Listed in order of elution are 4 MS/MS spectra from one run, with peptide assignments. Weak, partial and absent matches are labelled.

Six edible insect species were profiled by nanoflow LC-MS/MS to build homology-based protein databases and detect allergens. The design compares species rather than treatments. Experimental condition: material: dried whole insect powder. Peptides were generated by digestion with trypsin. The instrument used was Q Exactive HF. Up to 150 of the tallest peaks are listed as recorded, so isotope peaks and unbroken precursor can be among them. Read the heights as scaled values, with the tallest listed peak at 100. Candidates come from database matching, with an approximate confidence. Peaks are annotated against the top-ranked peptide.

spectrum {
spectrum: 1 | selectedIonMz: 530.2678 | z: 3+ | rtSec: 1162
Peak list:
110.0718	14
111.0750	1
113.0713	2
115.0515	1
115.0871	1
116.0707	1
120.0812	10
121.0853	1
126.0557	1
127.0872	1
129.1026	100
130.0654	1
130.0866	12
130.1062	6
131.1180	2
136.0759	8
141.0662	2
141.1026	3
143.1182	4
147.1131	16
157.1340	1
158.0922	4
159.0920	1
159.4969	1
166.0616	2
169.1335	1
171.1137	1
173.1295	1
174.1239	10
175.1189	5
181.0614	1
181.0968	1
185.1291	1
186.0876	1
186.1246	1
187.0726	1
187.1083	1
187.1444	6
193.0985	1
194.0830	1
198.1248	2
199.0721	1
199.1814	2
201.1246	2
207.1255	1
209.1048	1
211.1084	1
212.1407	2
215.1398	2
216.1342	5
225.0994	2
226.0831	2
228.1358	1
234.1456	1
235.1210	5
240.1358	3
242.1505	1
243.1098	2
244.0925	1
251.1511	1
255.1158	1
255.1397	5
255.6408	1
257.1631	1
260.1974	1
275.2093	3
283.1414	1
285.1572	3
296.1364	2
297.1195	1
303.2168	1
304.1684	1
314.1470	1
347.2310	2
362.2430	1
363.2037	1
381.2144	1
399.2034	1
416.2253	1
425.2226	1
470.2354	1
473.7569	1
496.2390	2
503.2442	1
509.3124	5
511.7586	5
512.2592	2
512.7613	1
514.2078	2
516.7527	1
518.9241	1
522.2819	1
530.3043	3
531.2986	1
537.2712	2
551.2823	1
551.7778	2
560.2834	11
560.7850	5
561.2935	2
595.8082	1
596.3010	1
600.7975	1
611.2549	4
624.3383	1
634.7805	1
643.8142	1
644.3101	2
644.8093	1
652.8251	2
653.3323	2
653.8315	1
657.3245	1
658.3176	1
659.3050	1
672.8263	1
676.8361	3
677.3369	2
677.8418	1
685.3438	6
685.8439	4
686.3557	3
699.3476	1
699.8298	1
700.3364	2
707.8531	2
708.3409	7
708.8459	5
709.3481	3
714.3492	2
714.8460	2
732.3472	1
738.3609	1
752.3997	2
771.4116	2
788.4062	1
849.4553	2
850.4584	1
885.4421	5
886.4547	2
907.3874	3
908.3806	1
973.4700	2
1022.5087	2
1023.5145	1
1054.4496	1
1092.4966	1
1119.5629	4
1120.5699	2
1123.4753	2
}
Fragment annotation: 110.0718 H immonium | 111.0750 H immonium M+1 | 120.0812 F immonium | 121.0853 F immonium M+1 | 129.1026 a1 | 130.0866 y1-NH3 | 130.1062 a1 M+1 | 147.1131 y1 | 158.0922 NA-CO internal | 186.0876 NA internal | 198.1248 SK-H2O internal | 207.1255 PH-CO internal | 216.1342 SK internal | 235.1210 PH internal | 243.1098 QN internal | 257.1631 a2 | 275.2093 y2 | 283.1414 NAP internal | 285.1572 b2 | 314.1470 QNA internal | 362.2430 y3 | 363.2037 FSK internal | 399.2034 b3 | 470.2354 b4 | 503.2442 y8-NH3++ | 509.3124 y4 | 511.7586 y8++ | 512.2592 y8++ M+1 | 512.7613 y8++ M+2 | 514.2078 HNFD internal | 551.2823 y9-H2O++ | 551.7778 y9-NH3++ | 560.2834 y9++ | 560.7850 y9++ M+1 | 595.8082 y10++ | 624.3383 y5 | 643.8142 y11-H2O++ | 644.3101 y11-NH3++ | 644.8093 y11-NH3++ M+1 | 652.8251 y11++ | 653.3323 y11++ M+1 | 653.8315 y11++ M+2 | 707.8531 y12-H2O++ | 708.3409 y12-NH3++ | 708.8459 y12-NH3++ M+1 | 709.3481 y12-NH3++ M+2 | 771.4116 y6 | 885.4421 y7 | 1022.5087 y8 | 1023.5145 y8 M+1 | 1119.5629 y9 | 1120.5699 y9 M+1
Call: [Carbamidomethyl]-VQNAPHNFDFSKK [0.75]; else other [0.25]

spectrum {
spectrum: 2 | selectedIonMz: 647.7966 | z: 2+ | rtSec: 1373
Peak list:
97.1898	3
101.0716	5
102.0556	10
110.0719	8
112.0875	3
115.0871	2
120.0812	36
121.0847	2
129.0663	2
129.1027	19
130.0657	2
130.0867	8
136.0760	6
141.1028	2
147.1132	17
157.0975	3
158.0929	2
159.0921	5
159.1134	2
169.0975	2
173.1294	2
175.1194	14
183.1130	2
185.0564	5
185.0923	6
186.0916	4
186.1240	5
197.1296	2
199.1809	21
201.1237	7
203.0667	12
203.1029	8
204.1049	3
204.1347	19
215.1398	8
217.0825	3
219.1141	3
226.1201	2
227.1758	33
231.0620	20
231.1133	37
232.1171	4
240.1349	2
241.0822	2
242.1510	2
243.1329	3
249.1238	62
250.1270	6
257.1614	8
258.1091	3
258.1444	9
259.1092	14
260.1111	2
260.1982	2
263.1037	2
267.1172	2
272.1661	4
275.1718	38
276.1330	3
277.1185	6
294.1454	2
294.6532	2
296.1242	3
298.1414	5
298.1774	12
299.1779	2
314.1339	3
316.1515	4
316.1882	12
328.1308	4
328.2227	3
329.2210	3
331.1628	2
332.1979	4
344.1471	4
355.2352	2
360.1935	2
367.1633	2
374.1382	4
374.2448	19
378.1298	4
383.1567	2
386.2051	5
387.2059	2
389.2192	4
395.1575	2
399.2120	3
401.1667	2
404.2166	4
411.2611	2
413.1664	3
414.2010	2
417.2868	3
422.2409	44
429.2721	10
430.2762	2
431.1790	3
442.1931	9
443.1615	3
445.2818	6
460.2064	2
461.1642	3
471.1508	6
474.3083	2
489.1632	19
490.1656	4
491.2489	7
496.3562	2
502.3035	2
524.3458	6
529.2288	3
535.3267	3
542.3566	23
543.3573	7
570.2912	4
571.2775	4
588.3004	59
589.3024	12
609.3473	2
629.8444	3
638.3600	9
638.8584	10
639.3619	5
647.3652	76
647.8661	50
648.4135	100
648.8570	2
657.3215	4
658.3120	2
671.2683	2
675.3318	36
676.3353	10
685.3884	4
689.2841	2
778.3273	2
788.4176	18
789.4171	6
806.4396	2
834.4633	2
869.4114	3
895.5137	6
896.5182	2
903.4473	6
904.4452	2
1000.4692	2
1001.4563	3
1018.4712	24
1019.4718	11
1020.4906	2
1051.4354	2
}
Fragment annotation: no ion series assigned
Call: no confident match

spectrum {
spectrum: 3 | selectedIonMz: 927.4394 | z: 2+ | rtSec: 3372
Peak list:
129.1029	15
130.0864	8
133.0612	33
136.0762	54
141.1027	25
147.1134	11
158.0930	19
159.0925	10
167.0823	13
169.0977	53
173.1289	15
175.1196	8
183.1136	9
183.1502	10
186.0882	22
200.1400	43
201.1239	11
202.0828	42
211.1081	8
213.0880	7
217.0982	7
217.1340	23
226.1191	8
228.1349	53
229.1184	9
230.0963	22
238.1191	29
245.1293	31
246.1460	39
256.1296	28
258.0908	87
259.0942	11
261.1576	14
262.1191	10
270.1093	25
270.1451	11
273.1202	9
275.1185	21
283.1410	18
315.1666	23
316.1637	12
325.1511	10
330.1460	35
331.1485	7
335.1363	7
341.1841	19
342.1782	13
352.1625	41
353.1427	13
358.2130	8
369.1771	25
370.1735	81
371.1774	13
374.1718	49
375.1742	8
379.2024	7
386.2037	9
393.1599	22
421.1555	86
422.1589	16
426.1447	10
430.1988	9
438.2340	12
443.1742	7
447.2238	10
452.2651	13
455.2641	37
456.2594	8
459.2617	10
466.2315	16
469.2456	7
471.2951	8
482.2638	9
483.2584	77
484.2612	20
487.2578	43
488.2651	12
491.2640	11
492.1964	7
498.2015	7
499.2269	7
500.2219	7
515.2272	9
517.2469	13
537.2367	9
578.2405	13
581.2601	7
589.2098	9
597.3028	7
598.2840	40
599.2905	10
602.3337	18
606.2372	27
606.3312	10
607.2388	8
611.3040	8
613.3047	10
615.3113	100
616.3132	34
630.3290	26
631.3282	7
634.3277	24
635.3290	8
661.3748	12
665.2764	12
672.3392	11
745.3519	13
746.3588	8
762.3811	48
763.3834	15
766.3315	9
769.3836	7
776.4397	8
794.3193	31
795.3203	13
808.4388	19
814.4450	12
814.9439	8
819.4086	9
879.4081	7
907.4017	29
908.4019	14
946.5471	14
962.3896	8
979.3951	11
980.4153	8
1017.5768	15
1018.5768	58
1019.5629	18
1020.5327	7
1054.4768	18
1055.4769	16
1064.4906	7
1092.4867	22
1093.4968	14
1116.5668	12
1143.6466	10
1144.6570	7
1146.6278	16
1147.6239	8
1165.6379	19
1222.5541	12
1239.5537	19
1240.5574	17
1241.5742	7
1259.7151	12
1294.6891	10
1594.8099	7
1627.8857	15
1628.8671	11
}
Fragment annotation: 133.0612 y1 | 136.0762 Y immonium | 158.0930 a2 | 186.0882 b2 | 228.1349 y2-H2O | 229.1184 y2-NH3 | 238.1191 PAS-H2O internal | 246.1460 y2 | 256.1296 PAS internal | 273.1202 ASN internal | 283.1410 b3 | 315.1666 SNI internal | 342.1782 y3-H2O | 358.2130 IFP internal | 370.1735 PASN internal | 371.1774 PASN internal M+1 | 374.1718 PFE internal | 375.1742 PFE internal M+1 | 386.2037 ASNI internal | 421.1555 PC[Carbamidomethyl]Y internal | 422.1589 PC[Carbamidomethyl]Y internal M+1 | 426.1447 b4-NH3 | 430.1988 y4-NH3 | 443.1742 b4 | 447.2238 y4 | 483.2584 PASNI internal | 484.2612 PASNI internal M+1 | 487.2578 PFEI internal | 488.2651 PFEI internal M+1 | 492.1964 APC[Carbamidomethyl]Y internal | 537.2367 YPFE internal | 578.2405 a5 | 589.2098 b5-NH3 | 597.3028 y6-H2O | 598.2840 y6-NH3 | 599.2905 y6-NH3 M+1 | 606.2372 b5 | 607.2388 b5 M+1 | 615.3113 y6 | 616.3132 y6 M+1 | 634.3277 PFEIF internal | 635.3290 PFEIF internal M+1 | 665.2764 PC[Carbamidomethyl]YPF internal | 745.3519 y7-NH3 | 746.3588 y7-NH3 M+1 | 762.3811 y7 | 763.3834 y7 M+1 | 794.3193 PC[Carbamidomethyl]YPFE internal | 795.3203 PC[Carbamidomethyl]YPFE internal M+1 | 979.3951 b8 | 1064.4906 a9 | 1092.4867 b9 | 1093.4968 b9 M+1 | 1239.5537 b10 | 1240.5574 b10 M+1
Call: NAPC[Carbamidomethyl]YPFEIFPASNIN [0.99]
Molecular formula: C85H120N20O25S
Explained intensity: 48%
Protein match: Vitellogenin A (VgA, A0A1L5LBJ0)

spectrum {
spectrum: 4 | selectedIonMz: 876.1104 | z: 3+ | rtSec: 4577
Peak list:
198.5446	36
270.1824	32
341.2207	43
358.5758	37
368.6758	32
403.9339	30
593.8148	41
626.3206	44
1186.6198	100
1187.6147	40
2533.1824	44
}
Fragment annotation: 593.8148 y10++ | 1186.6198 y10 | 1187.6147 y10 M+1
Call: SN[Deamidated]IGTESNNHKGTVNNIVDEEIIK [0.15]; else SNIGTESNNHKGTVNNIVDEEIIK isolated at M+1 [0.15]; else SNIGTESNN[Deamidated]HKGTVNNIVDEEIIK [0.10]; else SNIGTESN[Deamidated]NHKGTVNNIVDEEIIK [0.10]; else other [0.50]
Either deamidation, or the instrument picked a heavier isotope.